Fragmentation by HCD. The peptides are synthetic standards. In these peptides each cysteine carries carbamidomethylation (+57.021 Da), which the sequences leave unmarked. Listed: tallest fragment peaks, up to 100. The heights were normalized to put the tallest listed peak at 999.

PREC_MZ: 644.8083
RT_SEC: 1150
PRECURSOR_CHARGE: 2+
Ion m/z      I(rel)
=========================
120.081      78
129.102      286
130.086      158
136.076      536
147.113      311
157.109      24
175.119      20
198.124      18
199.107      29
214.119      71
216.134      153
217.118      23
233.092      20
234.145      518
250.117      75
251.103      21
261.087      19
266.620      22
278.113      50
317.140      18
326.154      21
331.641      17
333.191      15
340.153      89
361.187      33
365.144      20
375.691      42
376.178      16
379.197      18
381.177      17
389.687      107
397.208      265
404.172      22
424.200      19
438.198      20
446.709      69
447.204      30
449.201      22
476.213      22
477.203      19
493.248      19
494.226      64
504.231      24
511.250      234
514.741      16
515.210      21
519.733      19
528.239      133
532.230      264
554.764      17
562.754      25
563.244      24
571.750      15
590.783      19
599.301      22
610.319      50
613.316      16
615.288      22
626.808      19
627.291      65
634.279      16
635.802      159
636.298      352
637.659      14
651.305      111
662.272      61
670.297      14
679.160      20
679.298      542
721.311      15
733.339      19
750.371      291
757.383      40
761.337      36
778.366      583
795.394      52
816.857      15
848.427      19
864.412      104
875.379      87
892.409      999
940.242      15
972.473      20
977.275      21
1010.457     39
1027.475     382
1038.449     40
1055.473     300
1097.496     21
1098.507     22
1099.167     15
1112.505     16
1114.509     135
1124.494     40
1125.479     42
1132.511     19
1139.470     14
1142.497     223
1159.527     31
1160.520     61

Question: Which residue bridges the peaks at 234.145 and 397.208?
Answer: The spacing comes out at 163.063. That corresponds to tyrosine (Y), residue mass 163.063.

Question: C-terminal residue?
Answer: K, that is, lysine.

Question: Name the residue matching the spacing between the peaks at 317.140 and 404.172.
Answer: A gap of 87.032 fits serine (S), residue mass 87.032.

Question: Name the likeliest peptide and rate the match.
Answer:
- RCSQFVNYSK, 0.99

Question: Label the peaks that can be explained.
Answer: 120.081 immonium F | 129.102 y1-18 | 130.086 y1-17 | 136.076 immonium Y | 147.113 y1 | 214.119 VN internal | 216.134 y2-18 | 217.118 y2-17 | 233.092 YS-18 internal | 234.145 y2 | 250.117 NY-28 internal | 251.103 YS internal | 278.113 NY internal | 317.140 b2 | 331.641 b5-17^2 | 340.153 b5^2 | 361.187 FVN internal | 365.144 NYS internal | 376.178 a3 | 379.197 y6^2 | 381.177 b6-17^2 | 389.687 b6^2 | 397.208 y3 | 404.172 b3 | 438.198 b7-17^2 | 446.709 b7^2 | 494.226 y4-17 | 504.231 a4 | 511.250 y4 | 528.239 b8^2 | 532.230 b4 | 562.754 b9-18^2 | 563.244 b9-17^2 | 571.750 b9^2 | 610.319 y5 | 635.802 p-18^2 | 636.298 p-17^2 | 651.305 a5 | 662.272 b5-17 | 679.298 b5 | 750.371 a6 | 757.383 y6 | 761.337 b6-17 | 778.366 b6 | 864.412 a7 | 875.379 b7-17 | 892.409 b7 | 972.473 y8 | 1027.475 a8 | 1038.449 b8-17 | 1055.473 b8 | 1114.509 a9 | 1124.494 b9-18 | 1125.479 b9-17 | 1132.511 y9 | 1142.497 b9

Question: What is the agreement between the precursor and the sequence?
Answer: The theoretical m/z is 644.8088, which gives an error of -0.7 ppm.

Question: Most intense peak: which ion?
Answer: It is b7 at m/z 892.409: the first 7 residues (RCSQFVN), charge 1+.